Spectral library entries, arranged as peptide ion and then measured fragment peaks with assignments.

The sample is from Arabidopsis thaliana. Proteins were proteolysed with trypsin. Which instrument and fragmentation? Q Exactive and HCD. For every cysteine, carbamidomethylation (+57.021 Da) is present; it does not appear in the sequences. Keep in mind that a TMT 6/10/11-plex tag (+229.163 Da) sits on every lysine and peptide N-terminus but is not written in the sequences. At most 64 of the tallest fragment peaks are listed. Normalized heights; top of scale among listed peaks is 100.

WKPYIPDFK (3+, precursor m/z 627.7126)
120.080|20 (immonium F);
136.074|7 (immonium Y);
173.451|18;
175.118|6;
213.084|5;
230.170|47 (intact tag);
248.179|8;
262.150|25;
343.251|5;
368.215|6 (y4++);
373.260|15;
376.275|18 (y1);
387.257|19 (b2++);
388.252|7 (a1);
416.247|8 (b1);
434.198|5;
489.359|5;
503.317|37;
506.317|5 (y2-NH3);
516.815|4;
517.315|63 (b4++);
523.343|48 (y2);
535.244|8;
546.378|6;
559.333|5;
559.860|35;
572.321|5;
573.855|46 (b5++);
577.356|18;
588.320|5;
616.375|6;
617.370|9;
618.382|7 (int. KPY);
622.369|5;
638.366|11 (y3);
645.344|14;
679.897|18 (b7++);
685.401|4;
724.416|7;
733.453|9 (y8++);
733.938|7;
735.422|100 (y4);
737.440|9;
751.317|6;
754.789|7;
773.510|11 (b2);
826.982|7;
848.509|9 (y5);
849.495|5;
862.000|12;
862.505|29;
863.005|34;
864.009|38;
876.476|6;
877.491|5;
896.474|10;
961.559|5;
983.499|6;
989.572|5;
1033.626|14 (b4);
1034.617|6;
1108.618|23 (y7);
1118.703|5 (a5);
1146.697|9 (b5)
P(correct): 99%

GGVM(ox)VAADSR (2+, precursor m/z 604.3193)
158.092|2 (y1-NH3);
173.455|1;
175.119|4 (y1);
230.170|5 (intact tag);
245.124|5 (y2-NH3);
246.131|1;
262.150|54 (y2);
287.192|2 (b1);
295.662|1;
344.212|2 (b2);
360.147|1 (y3-NH3);
415.286|15 (a3);
432.196|1;
443.281|4 (b3);
503.231|3;
526.319|4 (b4-CH4SO);
551.296|3;
563.314|2;
571.377|4;
571.817|7;
572.319|100 (precursor-CH4SO++);
590.316|3 (b4);
595.305|2;
595.797|1;
596.807|3;
597.299|2;
602.299|1;
618.318|1 (y6);
625.388|5 (b5-CH4SO);
644.298|2;
689.384|1 (b5);
696.426|4 (b6-CH4SO);
701.356|2 (y7-CH4SO);
760.425|2 (b6);
767.459|3 (b7-CH4SO);
857.451|1 (y9-CH4SO);
881.488|2;
882.487|32 (b8-CH4SO);
914.464|3;
931.469|1;
946.484|7 (b8);
969.507|2;
985.506|4;
986.506|10;
1049.519|1;
1050.507|3;
1051.510|3
P(correct): 99%